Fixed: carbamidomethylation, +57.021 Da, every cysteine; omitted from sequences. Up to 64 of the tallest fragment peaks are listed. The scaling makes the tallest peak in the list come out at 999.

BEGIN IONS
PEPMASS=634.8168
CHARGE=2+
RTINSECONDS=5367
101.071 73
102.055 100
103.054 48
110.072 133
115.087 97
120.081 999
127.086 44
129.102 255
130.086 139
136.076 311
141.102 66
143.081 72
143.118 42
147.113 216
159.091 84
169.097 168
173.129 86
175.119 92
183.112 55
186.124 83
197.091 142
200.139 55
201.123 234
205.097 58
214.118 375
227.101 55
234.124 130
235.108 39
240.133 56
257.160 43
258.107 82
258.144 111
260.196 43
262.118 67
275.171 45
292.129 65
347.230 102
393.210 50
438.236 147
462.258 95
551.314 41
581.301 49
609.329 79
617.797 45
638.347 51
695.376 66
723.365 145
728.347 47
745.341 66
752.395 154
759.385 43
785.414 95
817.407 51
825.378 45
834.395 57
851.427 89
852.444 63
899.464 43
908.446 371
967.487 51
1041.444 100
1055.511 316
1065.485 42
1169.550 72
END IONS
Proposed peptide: VNFGQNFDSLK [0.99]
Modified residues: none; Monoisotopic mass: 1267.6197 Da; Share of listed intensity explained: 58%; Bond coverage: 10 of 10; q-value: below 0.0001; Taxon: Mus musculus
Peak annotations: 101.071 [imm Q], 120.081 [imm F], 129.102 [y1-H2O], 130.086 [y1-NH3], 147.113 [y1], 173.129 [int. SL-CO], 183.112 [int. SL-H2O], 186.124 [a2], 197.091 [b2-NH3], 201.123 [int. SL], 205.097 [int. FG], 214.118 [b2], 234.124 [int. NF-CO], 260.196 [y2], 262.118 [int. NF], 347.230 [y3], 462.258 [y4], 609.329 [y5], 723.365 [y6], 834.395 [y7-NH3], 851.427 [y7], 908.446 [y8], 1055.511 [y9], 1169.550 [y10]

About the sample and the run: The biological material was derived from Mus musculus. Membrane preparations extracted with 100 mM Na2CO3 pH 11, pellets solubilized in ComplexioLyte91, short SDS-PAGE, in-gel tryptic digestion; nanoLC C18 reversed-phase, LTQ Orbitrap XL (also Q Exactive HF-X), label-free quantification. Sample conditions: genotype: wild type; material: bladder; extract: integral membrane fraction (carbonate-extracted); time: adult. The proteins were cleaved with trypsin.